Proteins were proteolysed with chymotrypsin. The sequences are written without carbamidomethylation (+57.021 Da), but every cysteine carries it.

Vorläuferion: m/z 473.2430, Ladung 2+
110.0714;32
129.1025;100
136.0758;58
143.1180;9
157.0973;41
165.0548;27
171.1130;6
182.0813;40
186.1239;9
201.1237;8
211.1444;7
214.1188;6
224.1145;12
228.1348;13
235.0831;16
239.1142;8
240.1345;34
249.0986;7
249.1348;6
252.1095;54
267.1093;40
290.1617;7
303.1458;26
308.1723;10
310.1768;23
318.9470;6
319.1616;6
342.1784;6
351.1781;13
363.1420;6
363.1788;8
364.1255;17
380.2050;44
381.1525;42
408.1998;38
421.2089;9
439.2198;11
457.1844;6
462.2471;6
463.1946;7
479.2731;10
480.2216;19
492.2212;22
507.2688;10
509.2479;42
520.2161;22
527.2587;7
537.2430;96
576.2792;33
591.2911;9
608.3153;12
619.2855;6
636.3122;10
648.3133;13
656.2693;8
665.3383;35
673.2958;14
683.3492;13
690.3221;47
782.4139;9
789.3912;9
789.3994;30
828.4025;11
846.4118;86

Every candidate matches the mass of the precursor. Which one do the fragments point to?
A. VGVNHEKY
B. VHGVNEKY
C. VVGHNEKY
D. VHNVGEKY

The answer is A. The b and y ion matches total 10 for A, 6 for B, 7 for C and 7 for D.

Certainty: 0.99
Fragment matches:
- 182.0813: y1
- 310.1768: y2
- 439.2198: y3
- 576.2792: y4
- 690.3221: y5
- 789.3912: y6
- 846.4118: y7
- 157.0973: b2
- 507.2688: b5
- 636.3122: b6
- 421.2089: y3-18
- 673.2958: y5-17
- 828.4025: y7-18
- 619.2855: b6-17
- 129.1025: a2
- 479.2731: a5
- 608.3153: a6
- 351.1781: internal VNH
- 363.1420: internal NHE-18
- 381.1525: internal NHE
- 408.1998: internal GVNH
- 480.2216: internal VNHE
- 509.2479: internal NHEK
- 110.0714: imm(H)
- 136.0758: imm(Y)